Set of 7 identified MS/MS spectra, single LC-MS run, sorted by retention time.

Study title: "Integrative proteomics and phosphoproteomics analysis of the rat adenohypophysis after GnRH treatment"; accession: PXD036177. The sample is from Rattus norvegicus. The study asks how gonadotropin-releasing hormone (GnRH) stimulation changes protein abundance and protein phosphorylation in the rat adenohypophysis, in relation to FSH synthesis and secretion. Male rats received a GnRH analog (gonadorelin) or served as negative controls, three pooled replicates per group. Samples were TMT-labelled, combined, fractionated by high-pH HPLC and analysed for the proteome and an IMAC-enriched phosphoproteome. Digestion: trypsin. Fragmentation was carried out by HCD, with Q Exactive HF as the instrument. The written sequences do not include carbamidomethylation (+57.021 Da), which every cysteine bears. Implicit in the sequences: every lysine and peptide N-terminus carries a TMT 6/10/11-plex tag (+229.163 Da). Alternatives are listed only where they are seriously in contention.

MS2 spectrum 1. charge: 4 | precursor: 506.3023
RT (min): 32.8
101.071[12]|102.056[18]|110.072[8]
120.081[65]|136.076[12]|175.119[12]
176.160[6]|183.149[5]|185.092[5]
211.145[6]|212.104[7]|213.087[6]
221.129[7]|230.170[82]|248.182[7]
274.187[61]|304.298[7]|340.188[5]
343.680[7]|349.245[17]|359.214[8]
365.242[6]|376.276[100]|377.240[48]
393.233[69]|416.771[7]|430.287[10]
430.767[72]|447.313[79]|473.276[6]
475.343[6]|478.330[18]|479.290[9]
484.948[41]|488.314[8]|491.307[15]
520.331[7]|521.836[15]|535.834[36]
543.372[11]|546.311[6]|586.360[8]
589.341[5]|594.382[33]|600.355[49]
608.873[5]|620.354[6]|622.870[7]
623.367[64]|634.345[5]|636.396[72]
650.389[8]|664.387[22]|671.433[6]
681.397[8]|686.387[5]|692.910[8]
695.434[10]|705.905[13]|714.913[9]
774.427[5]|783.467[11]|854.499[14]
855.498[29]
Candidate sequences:
  GSEKPLEQTFAK	99%
Mods: only the fixed ones
Elemental formula: C83[13C]12H155N18[15N]3O26
Precursor error: +1.7 ppm
Backbone bonds with an ion: 8 of 11
Protein match: Phosphatidylinositol-3-phosphatase SAC1 (Sacm1l, Q9ES21)
Labelled peaks:
101.071[12] [Q immonium]|102.056[18] [E immonium]|110.072[8] [?]
120.081[65] [F immonium]|136.076[12] [?]|175.119[12] [?]
176.160[6] [?]|183.149[5] [?]|185.092[5] [?]
211.145[6] [?]|212.104[7] [?]|213.087[6] [?]
221.129[7] [?]|230.170[82] [intact tag]|248.182[7] [?]
274.187[61] [?]|304.298[7] [?]|340.188[5] [internal-PLE]
343.680[7] [?]|349.245[17] [?]|359.214[8] [?]
365.242[6] [?]|376.276[100] [y1]|377.240[48] [?]
393.233[69] [?]|416.771[7] [?]|430.287[10] [y2-NH3]
430.767[72] [b4^2+]|447.313[79] [y2]|473.276[6] [?]
475.343[6] [?]|478.330[18] [?]|479.290[9] [b5^2+]
484.948[41] [?]|488.314[8] [?]|491.307[15] [?]
520.331[7] [?]|521.836[15] [?]|535.834[36] [b6^2+]
543.372[11] [?]|546.311[6] [?]|586.360[8] [?]
589.341[5] [?]|594.382[33] [y3]|600.355[49] [b7^2+]
608.873[5] [?]|620.354[6] [?]|622.870[7] [?]
623.367[64] [?]|634.345[5] [?]|636.396[72] [?]
650.389[8] [?]|664.387[22] [b8^2+]|671.433[6] [?]
681.397[8] [?]|686.387[5] [?]|692.910[8] [?]
695.434[10] [y4]|705.905[13] [b9-H2O^2+]|714.913[9] [b9^2+]
774.427[5] [?]|783.467[11] [?]|854.499[14] [?]
855.498[29] [?]

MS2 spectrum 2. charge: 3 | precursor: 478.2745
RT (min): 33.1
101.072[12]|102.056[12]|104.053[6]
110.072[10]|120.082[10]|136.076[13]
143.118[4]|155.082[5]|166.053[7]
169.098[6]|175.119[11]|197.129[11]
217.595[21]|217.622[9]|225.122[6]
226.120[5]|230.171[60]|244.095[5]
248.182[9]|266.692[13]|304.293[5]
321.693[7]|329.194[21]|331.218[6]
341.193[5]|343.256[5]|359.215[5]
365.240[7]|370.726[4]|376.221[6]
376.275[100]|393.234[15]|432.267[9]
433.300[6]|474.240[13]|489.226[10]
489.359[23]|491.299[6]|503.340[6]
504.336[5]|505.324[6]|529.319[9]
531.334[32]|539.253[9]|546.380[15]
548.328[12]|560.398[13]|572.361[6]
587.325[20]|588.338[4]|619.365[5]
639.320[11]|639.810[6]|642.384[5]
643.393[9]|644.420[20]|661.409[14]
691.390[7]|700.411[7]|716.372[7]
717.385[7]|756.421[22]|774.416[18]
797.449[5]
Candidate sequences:
  EDILNAGDK	98%
Mods: only the fixed ones
Elemental formula: C56[13C]8H107N13[15N]2O21
Precursor error: +2.9 ppm
Backbone bonds with an ion: 8 of 8
Protein match: Non-structural maintenance of chromosomes element 4 (Nsmce4a, A6IA35)
Labelled peaks:
101.072[12] [?]|102.056[12] [E immonium]|104.053[6] [?]
110.072[10] [?]|120.082[10] [?]|136.076[13] [?]
143.118[4] [?]|155.082[5] [?]|166.053[7] [?]
169.098[6] [?]|175.119[11] [?]|197.129[11] [?]
217.595[21] [?]|217.622[9] [?]|225.122[6] [?]
226.120[5] [?]|230.171[60] [intact tag]|244.095[5] [internal-AGD]
248.182[9] [?]|266.692[13] [?]|304.293[5] [?]
321.693[7] [?]|329.194[21] [?]|331.218[6] [a1]
341.193[5] [?]|343.256[5] [?]|359.215[5] [b1]
365.240[7] [?]|370.726[4] [?]|376.221[6] [?]
376.275[100] [y1]|393.234[15] [?]|432.267[9] [?]
433.300[6] [?]|474.240[13] [b2]|489.226[10] [?]
489.359[23] [?]|491.299[6] [y2]|503.340[6] [?]
504.336[5] [?]|505.324[6] [?]|529.319[9] [?]
531.334[32] [?]|539.253[9] [?]|546.380[15] [?]
548.328[12] [y3]|560.398[13] [?]|572.361[6] [?]
587.325[20] [b3]|588.338[4] [?]|619.365[5] [y4]
639.320[11] [?]|639.810[6] [?]|642.384[5] [?]
643.393[9] [?]|644.420[20] [?]|661.409[14] [?]
691.390[7] [?]|700.411[7] [b4]|716.372[7] [y5-NH3]
717.385[7] [?]|756.421[22] [?]|774.416[18] [?]
797.449[5] [?]

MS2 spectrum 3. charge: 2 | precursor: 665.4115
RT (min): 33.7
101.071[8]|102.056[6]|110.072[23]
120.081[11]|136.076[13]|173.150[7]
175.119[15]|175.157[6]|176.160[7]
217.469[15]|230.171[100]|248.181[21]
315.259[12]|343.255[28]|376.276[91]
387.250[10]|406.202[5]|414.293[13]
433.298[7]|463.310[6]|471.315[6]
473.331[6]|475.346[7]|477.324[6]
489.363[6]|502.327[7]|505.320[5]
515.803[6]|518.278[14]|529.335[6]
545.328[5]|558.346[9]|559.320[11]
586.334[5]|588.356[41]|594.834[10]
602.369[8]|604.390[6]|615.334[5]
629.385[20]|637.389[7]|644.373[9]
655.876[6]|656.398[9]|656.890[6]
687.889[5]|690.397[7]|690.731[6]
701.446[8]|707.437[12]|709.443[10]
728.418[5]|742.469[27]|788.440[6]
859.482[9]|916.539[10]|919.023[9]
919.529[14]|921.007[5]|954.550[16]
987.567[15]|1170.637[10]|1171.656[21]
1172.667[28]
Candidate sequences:
  LAGSALPDK	99%
Mods: only the fixed ones
Elemental formula: C54[13C]8H106N12[15N]2O17
Precursor error: +1.1 ppm
Backbone bonds with an ion: 7 of 8
Protein match: Rho guanine nucleotide exchange factor 12 (Arhgef12, Q5BMA6)
Labelled peaks:
101.071[8] [?]|102.056[6] [?]|110.072[23] [?]
120.081[11] [?]|136.076[13] [?]|173.150[7] [?]
175.119[15] [?]|175.157[6] [?]|176.160[7] [?]
217.469[15] [?]|230.171[100] [intact tag]|248.181[21] [?]
315.259[12] [a1]|343.255[28] [b1]|376.276[91] [y1]
387.250[10] [?]|406.202[5] [?]|414.293[13] [b2]
433.298[7] [?]|463.310[6] [?]|471.315[6] [b3]
473.331[6] [?]|475.346[7] [?]|477.324[6] [?]
489.363[6] [?]|502.327[7] [?]|505.320[5] [?]
515.803[6] [?]|518.278[14] [?]|529.335[6] [?]
545.328[5] [?]|558.346[9] [b4]|559.320[11] [?]
586.334[5] [?]|588.356[41] [y3]|594.834[10] [?]
602.369[8] [?]|604.390[6] [?]|615.334[5] [?]
629.385[20] [b5]|637.389[7] [?]|644.373[9] [?]
655.876[6] [?]|656.398[9] [?]|656.890[6] [?]
687.889[5] [?]|690.397[7] [?]|690.731[6] [?]
701.446[8] [y4]|707.437[12] [?]|709.443[10] [?]
728.418[5] [?]|742.469[27] [b6]|788.440[6] [?]
859.482[9] [?]|916.539[10] [y7]|919.023[9] [?]
919.529[14] [?]|921.007[5] [?]|954.550[16] [b8]
987.567[15] [y8]|1170.637[10] [?]|1171.656[21] [?]
1172.667[28] [?]

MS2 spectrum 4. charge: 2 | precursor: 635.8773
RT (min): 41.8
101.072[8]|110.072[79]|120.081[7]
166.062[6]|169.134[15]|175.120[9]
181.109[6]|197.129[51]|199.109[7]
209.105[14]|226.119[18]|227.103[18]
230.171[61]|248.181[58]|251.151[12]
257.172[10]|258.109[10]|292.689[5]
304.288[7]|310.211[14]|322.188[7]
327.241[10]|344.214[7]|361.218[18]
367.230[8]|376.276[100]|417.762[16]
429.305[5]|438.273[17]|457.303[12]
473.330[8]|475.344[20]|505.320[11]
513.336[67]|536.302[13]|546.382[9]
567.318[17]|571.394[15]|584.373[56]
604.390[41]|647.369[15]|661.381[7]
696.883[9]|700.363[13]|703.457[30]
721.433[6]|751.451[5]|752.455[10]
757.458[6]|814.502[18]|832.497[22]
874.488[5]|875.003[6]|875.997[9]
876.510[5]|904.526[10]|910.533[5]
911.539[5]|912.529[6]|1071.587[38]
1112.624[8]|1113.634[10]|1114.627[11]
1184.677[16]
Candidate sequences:
  HFADIILGR	90%
Mods: only the fixed ones
Elemental formula: C56[13C]4H96N15[15N]O14
Precursor error: +0.3 ppm
Backbone bonds with an ion: 4 of 8
Protein match: ADP-ribosyl cyclase/cyclic ADP-ribose hydrolase 1 (Cd38, Q64244)
Labelled peaks:
101.072[8] [?]|110.072[79] [H immonium]|120.081[7] [F immonium]
166.062[6] [?]|169.134[15] [?]|175.120[9] [y1]
181.109[6] [?]|197.129[51] [?]|199.109[7] [?]
209.105[14] [?]|226.119[18] [?]|227.103[18] [?]
230.171[61] [intact tag]|248.181[58] [?]|251.151[12] [?]
257.172[10] [?]|258.109[10] [?]|292.689[5] [?]
304.288[7] [?]|310.211[14] [?]|322.188[7] [?]
327.241[10] [?]|344.214[7] [?]|361.218[18] [?]
367.230[8] [b1]|376.276[100] [?]|417.762[16] [?]
429.305[5] [?]|438.273[17] [?]|457.303[12] [?]
473.330[8] [?]|475.344[20] [?]|505.320[11] [?]
513.336[67] [?]|536.302[13] [?]|546.382[9] [?]
567.318[17] [?]|571.394[15] [y5]|584.373[56] [?]
604.390[41] [?]|647.369[15] [?]|661.381[7] [?]
696.883[9] [?]|700.363[13] [b4]|703.457[30] [?]
721.433[6] [?]|751.451[5] [?]|752.455[10] [?]
757.458[6] [y7]|814.502[18] [?]|832.497[22] [?]
874.488[5] [?]|875.003[6] [?]|875.997[9] [?]
876.510[5] [?]|904.526[10] [y8]|910.533[5] [?]
911.539[5] [?]|912.529[6] [?]|1071.587[38] [?]
1112.624[8] [?]|1113.634[10] [?]|1114.627[11] [?]
1184.677[16] [?]

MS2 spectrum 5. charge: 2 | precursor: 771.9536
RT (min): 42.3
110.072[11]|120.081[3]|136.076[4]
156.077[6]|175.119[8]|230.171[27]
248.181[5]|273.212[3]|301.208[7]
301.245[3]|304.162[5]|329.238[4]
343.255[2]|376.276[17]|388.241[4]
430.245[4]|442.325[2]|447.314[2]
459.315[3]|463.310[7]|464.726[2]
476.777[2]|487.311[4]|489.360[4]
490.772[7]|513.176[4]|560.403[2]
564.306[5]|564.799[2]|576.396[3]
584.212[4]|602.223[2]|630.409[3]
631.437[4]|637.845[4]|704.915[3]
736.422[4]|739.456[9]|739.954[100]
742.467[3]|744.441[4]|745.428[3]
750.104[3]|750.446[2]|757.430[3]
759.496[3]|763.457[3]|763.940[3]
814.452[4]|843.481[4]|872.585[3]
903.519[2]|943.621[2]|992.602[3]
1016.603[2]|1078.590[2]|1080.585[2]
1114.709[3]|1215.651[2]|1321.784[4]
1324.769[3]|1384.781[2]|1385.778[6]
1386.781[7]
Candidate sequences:
  ASVGM(+15.99)YLISK	90%
Mods: oxidation on M5
Elemental formula: C64[13C]8H121N13[15N]2O19S
Precursor error: +2.2 ppm
Backbone bonds with an ion: 6 of 9
Protein match: Asparagine synthetase [glutamine-hydrolyzing] (Asns, P49088)
Labelled peaks:
110.072[11] [?]|120.081[3] [?]|136.076[4] [Y immonium]
156.077[6] [?]|175.119[8] [?]|230.171[27] [intact tag]
248.181[5] [?]|273.212[3] [a1]|301.208[7] [b1]
301.245[3] [?]|304.162[5] [?]|329.238[4] [?]
343.255[2] [?]|376.276[17] [y1]|388.241[4] [b2]
430.245[4] [?]|442.325[2] [?]|447.314[2] [?]
459.315[3] [a3]|463.310[7] [y2]|464.726[2] [?]
476.777[2] [?]|487.311[4] [b3]|489.360[4] [?]
490.772[7] [?]|513.176[4] [?]|560.403[2] [?]
564.306[5] [?]|564.799[2] [?]|576.396[3] [y3]
584.212[4] [?]|602.223[2] [?]|630.409[3] [?]
631.437[4] [?]|637.845[4] [?]|704.915[3] [?]
736.422[4] [?]|739.456[9] [?]|739.954[100] [precursor-CH4SO^2+]
742.467[3] [?]|744.441[4] [?]|745.428[3] [?]
750.104[3] [?]|750.446[2] [?]|757.430[3] [?]
759.496[3] [?]|763.457[3] [?]|763.940[3] [?]
814.452[4] [?]|843.481[4] [?]|872.585[3] [?]
903.519[2] [b7-CH4SO]|943.621[2] [?]|992.602[3] [y7-CH4SO]
1016.603[2] [b8-CH4SO]|1078.590[2] [?]|1080.585[2] [b8]
1114.709[3] [?]|1215.651[2] [?]|1321.784[4] [?]
1324.769[3] [?]|1384.781[2] [?]|1385.778[6] [?]
1386.781[7] [?]

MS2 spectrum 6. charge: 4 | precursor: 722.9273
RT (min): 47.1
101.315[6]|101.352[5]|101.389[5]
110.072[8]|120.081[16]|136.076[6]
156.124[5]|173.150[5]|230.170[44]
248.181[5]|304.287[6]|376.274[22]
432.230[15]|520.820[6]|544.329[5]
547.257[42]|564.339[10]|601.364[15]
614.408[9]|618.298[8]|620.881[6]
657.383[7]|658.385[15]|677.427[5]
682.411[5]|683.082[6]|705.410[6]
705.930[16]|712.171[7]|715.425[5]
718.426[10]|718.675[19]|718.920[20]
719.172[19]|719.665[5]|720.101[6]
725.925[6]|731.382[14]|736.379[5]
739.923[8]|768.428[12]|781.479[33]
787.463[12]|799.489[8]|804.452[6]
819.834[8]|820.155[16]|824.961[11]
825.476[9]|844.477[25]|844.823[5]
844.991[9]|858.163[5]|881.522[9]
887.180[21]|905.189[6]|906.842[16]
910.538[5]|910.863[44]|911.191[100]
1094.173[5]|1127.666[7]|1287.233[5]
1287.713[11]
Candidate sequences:
  SDDALLKNYGLLSCFKK	99%
Mods: only the fixed ones
Elemental formula: C120[13C]16H222N26[15N]4O35S
Precursor error: +5.1 ppm
Backbone bonds with an ion: 14 of 16
Protein match: Somatotropin (Gh1, P01244)
Labelled peaks:
101.315[6] [?]|101.352[5] [?]|101.389[5] [?]
110.072[8] [?]|120.081[16] [F immonium]|136.076[6] [Y immonium]
156.124[5] [?]|173.150[5] [?]|230.170[44] [intact tag]
248.181[5] [?]|304.287[6] [?]|376.274[22] [y1]
432.230[15] [b2]|520.820[6] [y4^2+]|544.329[5] [?]
547.257[42] [b3]|564.339[10] [y5^2+]|601.364[15] [b7^2+]
614.408[9] [?]|618.298[8] [b4]|620.881[6] [y6^2+]
657.383[7] [?]|658.385[15] [b8^2+]|677.427[5] [y7^2+]
682.411[5] [y11^3+]|683.082[6] [?]|705.410[6] [?]
705.930[16] [y8^2+]|712.171[7] [?]|715.425[5] [?]
718.426[10] [precursor-H2O^4+]|718.675[19] [precursor-NH3^4+]|718.920[20] [precursor-NH3^4+ isotope]
719.172[19] [precursor-NH3^4+ 2nd isotope]|719.665[5] [?]|720.101[6] [y12^3+]
725.925[6] [?]|731.382[14] [b5]|736.379[5] [?]
739.923[8] [b9^2+]|768.428[12] [b10^2+]|781.479[33] [y14^3+]
787.463[12] [y9^2+]|799.489[8] [?]|804.452[6] [?]
819.834[8] [y15^3+]|820.155[16] [?]|824.961[11] [b11^2+]
825.476[9] [?]|844.477[25] [b6]|844.823[5] [?]
844.991[9] [?]|858.163[5] [y16^3+]|881.522[9] [b12^2+]
887.180[21] [?]|905.189[6] [?]|906.842[16] [?]
910.538[5] [?]|910.863[44] [?]|911.191[100] [?]
1094.173[5] [?]|1127.666[7] [y5]|1287.233[5] [?]
1287.713[11] [?]

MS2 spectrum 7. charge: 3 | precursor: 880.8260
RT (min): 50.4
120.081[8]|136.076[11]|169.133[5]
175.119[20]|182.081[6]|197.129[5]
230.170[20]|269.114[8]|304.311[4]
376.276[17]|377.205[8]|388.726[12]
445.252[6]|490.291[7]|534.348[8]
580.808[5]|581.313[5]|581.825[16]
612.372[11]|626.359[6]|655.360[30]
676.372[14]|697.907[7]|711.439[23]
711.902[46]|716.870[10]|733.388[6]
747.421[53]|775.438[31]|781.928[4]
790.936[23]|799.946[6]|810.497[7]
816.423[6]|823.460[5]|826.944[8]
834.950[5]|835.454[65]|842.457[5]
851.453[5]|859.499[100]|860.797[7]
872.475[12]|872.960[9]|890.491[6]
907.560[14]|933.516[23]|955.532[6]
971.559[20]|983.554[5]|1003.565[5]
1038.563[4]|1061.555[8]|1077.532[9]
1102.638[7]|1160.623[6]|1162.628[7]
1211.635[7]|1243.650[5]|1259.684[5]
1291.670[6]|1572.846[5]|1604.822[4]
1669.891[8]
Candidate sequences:
  M(+15.99)LWVPVPPALTLGEDEKDR	99%
Mods: oxidation on M1
Elemental formula: C114[13C]8H196N26[15N]2O34S
Precursor error: +6.2 ppm
Backbone bonds with an ion: 10 of 18
Protein match: Protein-glucosylgalactosylhydroxylysine glucosidase (Pgghg, A6HXL9)
Labelled peaks:
120.081[8] [?]|136.076[11] [?]|169.133[5] [?]
175.119[20] [y1]|182.081[6] [?]|197.129[5] [?]
230.170[20] [intact tag]|269.114[8] [?]|304.311[4] [?]
376.276[17] [?]|377.205[8] [b1]|388.726[12] [y4^2+]
445.252[6] [?]|490.291[7] [b2]|534.348[8] [?]
580.808[5] [?]|581.313[5] [?]|581.825[16] [?]
612.372[11] [b3-CH4SO]|626.359[6] [?]|655.360[30] [?]
676.372[14] [b3]|697.907[7] [?]|711.439[23] [b4-CH4SO]
711.902[46] [?]|716.870[10] [?]|733.388[6] [?]
747.421[53] [?]|775.438[31] [b4]|781.928[4] [?]
790.936[23] [?]|799.946[6] [?]|810.497[7] [?]
816.423[6] [?]|823.460[5] [?]|826.944[8] [y13-NH3^2+]
834.950[5] [?]|835.454[65] [y13^2+]|842.457[5] [?]
851.453[5] [?]|859.499[100] [?]|860.797[7] [?]
872.475[12] [?]|872.960[9] [?]|890.491[6] [?]
907.560[14] [b6-CH4SO]|933.516[23] [y15^2+]|955.532[6] [?]
971.559[20] [b6]|983.554[5] [?]|1003.565[5] [?]
1038.563[4] [?]|1061.555[8] [?]|1077.532[9] [y7]
1102.638[7] [?]|1160.623[6] [?]|1162.628[7] [?]
1211.635[7] [?]|1243.650[5] [?]|1259.684[5] [?]
1291.670[6] [y9]|1572.846[5] [y12]|1604.822[4] [?]
1669.891[8] [y13]